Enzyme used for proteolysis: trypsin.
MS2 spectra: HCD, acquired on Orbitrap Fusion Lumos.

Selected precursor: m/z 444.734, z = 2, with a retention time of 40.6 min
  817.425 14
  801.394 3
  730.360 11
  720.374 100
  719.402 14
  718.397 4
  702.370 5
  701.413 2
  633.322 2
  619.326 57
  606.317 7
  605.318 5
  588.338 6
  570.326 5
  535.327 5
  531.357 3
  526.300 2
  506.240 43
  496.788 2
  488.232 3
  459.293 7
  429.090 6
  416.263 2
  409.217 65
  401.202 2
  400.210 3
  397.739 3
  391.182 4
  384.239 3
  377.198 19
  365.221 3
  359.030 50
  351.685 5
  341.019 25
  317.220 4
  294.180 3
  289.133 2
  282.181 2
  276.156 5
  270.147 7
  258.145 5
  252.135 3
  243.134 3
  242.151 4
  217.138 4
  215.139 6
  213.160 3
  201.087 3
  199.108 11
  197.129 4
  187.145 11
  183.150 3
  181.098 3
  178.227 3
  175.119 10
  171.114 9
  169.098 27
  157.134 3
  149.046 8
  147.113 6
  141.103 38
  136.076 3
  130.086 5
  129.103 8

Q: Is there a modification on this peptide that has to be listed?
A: No, nothing to report.

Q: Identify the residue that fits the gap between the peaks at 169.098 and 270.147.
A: The gap equals 101.049 and corresponds to threonine (T), which has a residue mass of 101.048.

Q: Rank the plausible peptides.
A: APTLEAMR - secure

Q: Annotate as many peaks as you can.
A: a2+ (141.103), b2+ (169.098), int(PT-CO) (171.114), y1+ (175.119), int(PT-H2O) (181.098), int(TL-CO) (187.145), int(TL-H2O) (197.129), int(PT) (199.108), int(EA) (201.087), int(TL) (215.139), a3+ (242.151), int(LE) (243.134), b3-H2O+ (252.135), b3+ (270.147), y2-NH3+ (289.133), y6-H2O++ (351.685), b4-H2O+ (365.221), y3+ (377.198), y7-H2O++ (400.210), y7++ (409.217), y4-H2O+ (488.232), y4+ (506.240), y5+ (619.326), y6-H2O+ (702.370), y6+ (720.374), y7+ (817.425)

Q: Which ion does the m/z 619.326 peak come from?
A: The ion observed at m/z 619.326 is y5+. It represents the last 5 residues (LEAMR), charge 1+.